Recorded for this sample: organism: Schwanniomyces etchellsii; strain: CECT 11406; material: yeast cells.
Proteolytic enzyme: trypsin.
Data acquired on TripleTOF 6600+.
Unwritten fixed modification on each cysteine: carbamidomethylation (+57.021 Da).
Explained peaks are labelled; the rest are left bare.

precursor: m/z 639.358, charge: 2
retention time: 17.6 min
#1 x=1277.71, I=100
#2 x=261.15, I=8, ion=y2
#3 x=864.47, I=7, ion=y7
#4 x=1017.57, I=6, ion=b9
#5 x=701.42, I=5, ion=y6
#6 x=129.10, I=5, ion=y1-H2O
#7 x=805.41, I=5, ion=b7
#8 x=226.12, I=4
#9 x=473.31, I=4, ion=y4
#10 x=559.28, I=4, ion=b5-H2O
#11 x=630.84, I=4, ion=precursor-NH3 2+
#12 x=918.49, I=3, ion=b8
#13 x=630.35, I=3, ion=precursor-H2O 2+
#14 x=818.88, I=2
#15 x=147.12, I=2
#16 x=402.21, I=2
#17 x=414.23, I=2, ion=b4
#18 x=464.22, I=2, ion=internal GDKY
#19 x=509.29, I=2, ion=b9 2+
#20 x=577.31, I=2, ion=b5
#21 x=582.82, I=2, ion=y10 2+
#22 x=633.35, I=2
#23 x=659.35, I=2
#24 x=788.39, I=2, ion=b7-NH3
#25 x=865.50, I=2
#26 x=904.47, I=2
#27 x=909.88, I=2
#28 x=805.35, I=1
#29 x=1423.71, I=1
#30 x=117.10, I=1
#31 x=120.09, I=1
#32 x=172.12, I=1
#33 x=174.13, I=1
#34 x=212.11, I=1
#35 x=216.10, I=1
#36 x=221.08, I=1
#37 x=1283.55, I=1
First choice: LGDKYIDLVNK (0.99)
Mods: none
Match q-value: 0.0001
Neutral mass: 1276.701 Da